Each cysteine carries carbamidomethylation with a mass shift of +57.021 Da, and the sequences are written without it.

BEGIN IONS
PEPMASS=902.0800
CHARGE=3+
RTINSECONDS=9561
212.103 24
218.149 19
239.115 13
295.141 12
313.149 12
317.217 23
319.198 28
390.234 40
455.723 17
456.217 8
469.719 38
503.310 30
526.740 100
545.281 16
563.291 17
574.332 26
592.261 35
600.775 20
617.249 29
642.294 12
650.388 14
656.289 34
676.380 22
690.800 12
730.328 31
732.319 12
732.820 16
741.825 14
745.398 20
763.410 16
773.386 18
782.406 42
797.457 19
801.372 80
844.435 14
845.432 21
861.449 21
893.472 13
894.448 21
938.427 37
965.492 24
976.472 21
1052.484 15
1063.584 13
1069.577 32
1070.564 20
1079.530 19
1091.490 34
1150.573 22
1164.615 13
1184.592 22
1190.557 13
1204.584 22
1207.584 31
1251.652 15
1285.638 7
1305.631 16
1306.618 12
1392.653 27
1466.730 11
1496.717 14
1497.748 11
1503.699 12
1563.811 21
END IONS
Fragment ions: 317.217 = y3 +GIK | 574.332 = y5 +AW | 861.449 = y8 +ATD | 976.472 = y9 +D | 1091.490 = y10 +D | 1204.584 = y11 +L | 1305.631 = y12 +T | 1392.653 = y13 +S | 617.249 = b5 | 730.328 = b6 +I | 801.372 = b7 +A | 938.427 = b8 +H | 469.719 = b8(2+) | 1052.484 = b9 +N | 526.740 = b9(2+) | 592.261 = b10(2+) +M | 656.289 = b11(2+) +Q | 773.386 = y7-NH3 | 1503.699 = y14-NH3 | 690.800 = b12-H2O(2+) | 741.825 = b13-NH3(2+)
Suggested sequence: SDREEIAHNMQSTLDDATDAWGIK as its M+1 isotope
Chance of being right: 0.90
Mods: none
Calculated monoisotopic mass: 2702.2242 Da
Explained intensity: 45%
From protein: Stomatin (STOM, P27105)
Organism: Homo sapiens
Measured neutral mass: 2703.218 Da (M+1 peak)

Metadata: The sample was prepared from Homo sapiens. Recorded for this sample: material: colon mucosa biopsy (sigmoid); clinical group: ulcerative colitis (non-inflamed tissue); method: nanoLC C18, Q Exactive Plus, positive DDA, label-free. Ion dissociation was performed by HCD.